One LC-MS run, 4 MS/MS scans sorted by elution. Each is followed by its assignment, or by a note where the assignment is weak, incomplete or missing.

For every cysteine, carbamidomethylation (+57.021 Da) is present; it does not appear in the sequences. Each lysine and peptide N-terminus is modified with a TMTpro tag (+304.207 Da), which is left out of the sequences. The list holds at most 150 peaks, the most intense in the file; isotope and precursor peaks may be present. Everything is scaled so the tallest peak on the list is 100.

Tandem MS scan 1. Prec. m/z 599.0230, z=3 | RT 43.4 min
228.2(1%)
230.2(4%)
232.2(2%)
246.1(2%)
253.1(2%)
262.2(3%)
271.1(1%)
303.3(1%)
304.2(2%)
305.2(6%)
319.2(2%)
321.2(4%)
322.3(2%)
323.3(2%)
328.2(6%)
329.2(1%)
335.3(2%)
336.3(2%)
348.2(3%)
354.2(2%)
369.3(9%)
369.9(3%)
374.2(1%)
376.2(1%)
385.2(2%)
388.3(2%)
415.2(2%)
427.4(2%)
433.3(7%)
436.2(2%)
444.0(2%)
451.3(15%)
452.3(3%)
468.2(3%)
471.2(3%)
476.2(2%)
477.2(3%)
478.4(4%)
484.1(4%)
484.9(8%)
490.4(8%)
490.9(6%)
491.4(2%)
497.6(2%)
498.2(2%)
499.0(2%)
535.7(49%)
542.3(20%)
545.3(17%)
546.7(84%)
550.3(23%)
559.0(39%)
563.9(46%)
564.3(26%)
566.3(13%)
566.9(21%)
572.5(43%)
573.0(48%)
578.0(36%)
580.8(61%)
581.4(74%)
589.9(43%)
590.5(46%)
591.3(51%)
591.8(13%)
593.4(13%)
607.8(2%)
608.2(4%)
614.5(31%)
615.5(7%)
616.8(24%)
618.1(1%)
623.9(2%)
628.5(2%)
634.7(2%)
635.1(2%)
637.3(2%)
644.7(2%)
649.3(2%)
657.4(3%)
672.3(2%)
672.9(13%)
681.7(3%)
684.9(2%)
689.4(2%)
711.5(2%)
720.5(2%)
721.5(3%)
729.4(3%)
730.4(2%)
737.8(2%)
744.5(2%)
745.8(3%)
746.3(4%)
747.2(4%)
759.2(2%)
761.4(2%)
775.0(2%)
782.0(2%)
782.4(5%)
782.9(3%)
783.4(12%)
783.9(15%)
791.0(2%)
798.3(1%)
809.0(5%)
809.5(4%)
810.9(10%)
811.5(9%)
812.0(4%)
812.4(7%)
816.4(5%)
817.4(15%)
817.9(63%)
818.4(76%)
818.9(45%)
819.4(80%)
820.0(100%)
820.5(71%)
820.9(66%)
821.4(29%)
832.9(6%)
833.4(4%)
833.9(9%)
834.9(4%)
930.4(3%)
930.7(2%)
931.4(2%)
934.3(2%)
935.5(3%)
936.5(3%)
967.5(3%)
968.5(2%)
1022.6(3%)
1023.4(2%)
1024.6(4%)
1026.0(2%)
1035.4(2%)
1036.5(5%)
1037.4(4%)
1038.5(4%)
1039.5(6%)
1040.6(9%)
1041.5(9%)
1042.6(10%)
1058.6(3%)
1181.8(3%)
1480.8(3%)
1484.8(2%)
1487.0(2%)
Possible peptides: none found

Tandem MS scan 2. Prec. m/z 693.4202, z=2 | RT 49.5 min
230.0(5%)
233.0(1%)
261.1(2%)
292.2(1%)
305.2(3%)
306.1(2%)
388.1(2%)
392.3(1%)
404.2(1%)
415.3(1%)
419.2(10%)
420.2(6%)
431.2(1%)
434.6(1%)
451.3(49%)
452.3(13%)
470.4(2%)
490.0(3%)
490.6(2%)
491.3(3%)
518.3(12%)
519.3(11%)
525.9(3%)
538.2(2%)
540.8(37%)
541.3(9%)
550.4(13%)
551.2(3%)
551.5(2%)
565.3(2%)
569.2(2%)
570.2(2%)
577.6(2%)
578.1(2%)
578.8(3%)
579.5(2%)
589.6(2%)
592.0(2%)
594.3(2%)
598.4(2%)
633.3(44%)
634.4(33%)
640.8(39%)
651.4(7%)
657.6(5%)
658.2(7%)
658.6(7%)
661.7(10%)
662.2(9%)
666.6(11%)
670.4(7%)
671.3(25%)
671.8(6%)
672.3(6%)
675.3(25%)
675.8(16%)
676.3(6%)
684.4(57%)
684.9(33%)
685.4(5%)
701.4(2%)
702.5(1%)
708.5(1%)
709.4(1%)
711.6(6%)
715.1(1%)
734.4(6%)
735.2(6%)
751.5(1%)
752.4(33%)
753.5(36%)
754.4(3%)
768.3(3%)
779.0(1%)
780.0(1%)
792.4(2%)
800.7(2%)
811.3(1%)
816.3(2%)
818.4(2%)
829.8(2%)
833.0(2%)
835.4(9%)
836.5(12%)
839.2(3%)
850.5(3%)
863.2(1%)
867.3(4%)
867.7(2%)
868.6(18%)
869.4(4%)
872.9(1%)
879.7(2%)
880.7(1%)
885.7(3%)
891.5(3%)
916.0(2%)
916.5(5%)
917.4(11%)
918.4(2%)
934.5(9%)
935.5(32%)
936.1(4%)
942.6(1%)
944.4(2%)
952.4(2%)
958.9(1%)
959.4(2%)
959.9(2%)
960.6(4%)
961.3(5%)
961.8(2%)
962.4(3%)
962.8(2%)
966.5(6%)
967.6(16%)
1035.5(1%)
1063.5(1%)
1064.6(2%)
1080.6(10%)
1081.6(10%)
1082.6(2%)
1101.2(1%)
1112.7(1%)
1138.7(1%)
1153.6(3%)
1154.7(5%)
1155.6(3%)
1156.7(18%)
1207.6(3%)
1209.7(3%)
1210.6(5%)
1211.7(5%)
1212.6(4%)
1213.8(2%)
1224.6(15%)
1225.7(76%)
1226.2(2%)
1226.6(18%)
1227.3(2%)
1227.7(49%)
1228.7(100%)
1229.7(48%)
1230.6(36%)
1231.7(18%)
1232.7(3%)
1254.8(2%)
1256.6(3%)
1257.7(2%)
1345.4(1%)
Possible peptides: {"NVDTTVK with an M+1 precursor": "80%", "something else": "20%"}
Annotation: 451.3: y1 +K, 550.4: y2 +V, 651.4: y3 +T, 752.4: y4 +T, 966.5: y6 +VD, 419.2: b1 +N, 518.3: b2 +V, 633.3: b3 +D, 835.4: b5 +TT, 934.5: b6 +V, 850.5: y5-NH3, 818.4: b5-NH3, 916.5: b6-H2O, 917.4: b6-NH3, 684.9: p-NH3++, 452.3: y1 isotope, 918.4: b6-NH3 isotope

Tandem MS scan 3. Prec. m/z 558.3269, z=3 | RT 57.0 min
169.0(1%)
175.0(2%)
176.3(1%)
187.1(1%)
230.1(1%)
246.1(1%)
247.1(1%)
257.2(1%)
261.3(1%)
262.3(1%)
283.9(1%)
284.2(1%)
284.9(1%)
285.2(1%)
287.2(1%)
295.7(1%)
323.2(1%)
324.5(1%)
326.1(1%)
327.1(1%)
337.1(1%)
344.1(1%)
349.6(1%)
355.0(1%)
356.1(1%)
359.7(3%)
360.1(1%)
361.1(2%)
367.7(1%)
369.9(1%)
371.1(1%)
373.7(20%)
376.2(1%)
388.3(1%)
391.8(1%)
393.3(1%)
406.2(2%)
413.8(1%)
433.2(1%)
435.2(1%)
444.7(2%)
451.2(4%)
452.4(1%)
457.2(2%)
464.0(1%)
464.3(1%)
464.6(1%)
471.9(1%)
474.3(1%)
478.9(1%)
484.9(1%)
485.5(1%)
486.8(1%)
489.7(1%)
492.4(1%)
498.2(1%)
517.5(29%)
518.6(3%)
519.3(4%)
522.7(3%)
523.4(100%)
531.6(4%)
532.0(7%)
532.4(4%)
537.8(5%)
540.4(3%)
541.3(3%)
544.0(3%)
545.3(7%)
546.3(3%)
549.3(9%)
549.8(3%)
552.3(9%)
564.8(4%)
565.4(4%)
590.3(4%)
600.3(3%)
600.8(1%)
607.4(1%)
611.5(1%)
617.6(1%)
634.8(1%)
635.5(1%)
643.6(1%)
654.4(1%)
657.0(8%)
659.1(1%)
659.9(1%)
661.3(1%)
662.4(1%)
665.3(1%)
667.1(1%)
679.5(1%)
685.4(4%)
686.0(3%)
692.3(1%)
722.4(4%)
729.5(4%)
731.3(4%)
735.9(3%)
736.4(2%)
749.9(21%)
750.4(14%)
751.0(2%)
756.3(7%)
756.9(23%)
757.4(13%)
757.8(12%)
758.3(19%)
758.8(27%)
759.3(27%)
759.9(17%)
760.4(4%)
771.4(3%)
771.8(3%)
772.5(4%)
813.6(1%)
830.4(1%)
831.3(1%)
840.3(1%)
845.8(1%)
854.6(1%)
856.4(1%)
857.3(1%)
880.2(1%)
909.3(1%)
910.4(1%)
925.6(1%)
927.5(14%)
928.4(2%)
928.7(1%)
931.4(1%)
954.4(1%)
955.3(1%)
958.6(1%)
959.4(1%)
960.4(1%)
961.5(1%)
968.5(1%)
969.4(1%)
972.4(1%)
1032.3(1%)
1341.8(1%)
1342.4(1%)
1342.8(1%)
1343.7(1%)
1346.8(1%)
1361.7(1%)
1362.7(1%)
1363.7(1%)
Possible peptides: {"TLARPVGEALGER": "99%"}
Monoisotopic mass: 1671.9593 Da | Mass error: -0.2 ppm | Source protein: Cobyric acid synthase (cobQ, A0A291Q5K4) | Residues: 379-391 | Organism: Streptomyces formicae | Residues the ladder does not order: T1-L2, P5-V6, G7-E8
Annotation: 175.0: y1 +R, 545.3: y5, 731.3: y7 +GE, 927.5: y9 +PV, 519.3: b2 +TL, 590.3: b3 +A, 373.7: b4++ +R, 564.8: b8++, 600.3: b9++ +A, 657.0: b10++ +L, 685.4: b11++ +G, 749.9: b12++ +E, 457.2: y4-NH3, 729.5: b4-NH3, 552.3: p-H2O+++, 546.3: y5 isotope, 928.4: y9 isotope

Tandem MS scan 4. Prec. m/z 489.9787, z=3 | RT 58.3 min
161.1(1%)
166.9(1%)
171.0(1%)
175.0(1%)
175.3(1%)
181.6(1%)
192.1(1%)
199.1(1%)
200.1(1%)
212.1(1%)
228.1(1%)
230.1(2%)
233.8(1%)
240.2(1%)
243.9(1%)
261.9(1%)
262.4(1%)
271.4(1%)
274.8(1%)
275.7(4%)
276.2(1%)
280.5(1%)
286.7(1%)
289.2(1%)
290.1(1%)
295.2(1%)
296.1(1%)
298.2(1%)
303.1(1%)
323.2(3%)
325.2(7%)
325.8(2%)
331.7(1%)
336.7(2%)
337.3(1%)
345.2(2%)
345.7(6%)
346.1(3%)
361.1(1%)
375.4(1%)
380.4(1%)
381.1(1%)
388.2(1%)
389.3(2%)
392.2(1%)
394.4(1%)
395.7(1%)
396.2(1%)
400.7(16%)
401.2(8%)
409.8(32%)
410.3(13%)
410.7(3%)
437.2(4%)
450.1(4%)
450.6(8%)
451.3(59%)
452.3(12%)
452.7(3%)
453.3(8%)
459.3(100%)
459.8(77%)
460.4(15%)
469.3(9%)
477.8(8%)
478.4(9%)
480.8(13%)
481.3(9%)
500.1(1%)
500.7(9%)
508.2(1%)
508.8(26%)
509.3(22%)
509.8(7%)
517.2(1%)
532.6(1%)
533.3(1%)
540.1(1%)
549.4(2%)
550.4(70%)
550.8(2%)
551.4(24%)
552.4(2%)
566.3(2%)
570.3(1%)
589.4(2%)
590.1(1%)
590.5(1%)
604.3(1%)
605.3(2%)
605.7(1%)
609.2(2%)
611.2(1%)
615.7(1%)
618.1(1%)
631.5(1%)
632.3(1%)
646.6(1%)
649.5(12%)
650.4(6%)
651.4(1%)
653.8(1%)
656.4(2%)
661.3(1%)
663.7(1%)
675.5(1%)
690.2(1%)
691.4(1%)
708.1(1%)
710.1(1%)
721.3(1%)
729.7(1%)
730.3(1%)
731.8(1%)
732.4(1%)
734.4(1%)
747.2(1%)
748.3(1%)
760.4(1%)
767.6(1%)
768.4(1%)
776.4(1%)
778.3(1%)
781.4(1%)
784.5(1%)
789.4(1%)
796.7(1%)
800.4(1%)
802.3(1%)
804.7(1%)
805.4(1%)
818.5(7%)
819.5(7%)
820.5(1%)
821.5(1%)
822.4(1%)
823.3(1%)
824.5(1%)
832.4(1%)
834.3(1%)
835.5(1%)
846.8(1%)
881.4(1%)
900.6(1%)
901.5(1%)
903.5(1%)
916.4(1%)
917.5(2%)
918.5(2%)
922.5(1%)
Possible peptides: no reliable match

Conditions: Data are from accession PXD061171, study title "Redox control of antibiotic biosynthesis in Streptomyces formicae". The sample was obtained from Streptomyces formicae. Biomass from SFM agar (5 days, cellophane) lysed in SDS, chloroform/methanol precipitation, trypsin digestion in SDC, TMT16plex labelling, pooled, high-pH reversed-phase fractionation, LC-MS/MS on Orbitrap Eclipse. Sample details: material: whole-cell biomass; medium: SFM agar; time: 5 days growth. The sample was digested using trypsin. The mass spectrometer used was Orbitrap Eclipse, with CID as the fragmentation method. Fragment tolerance: 0.5 m/z.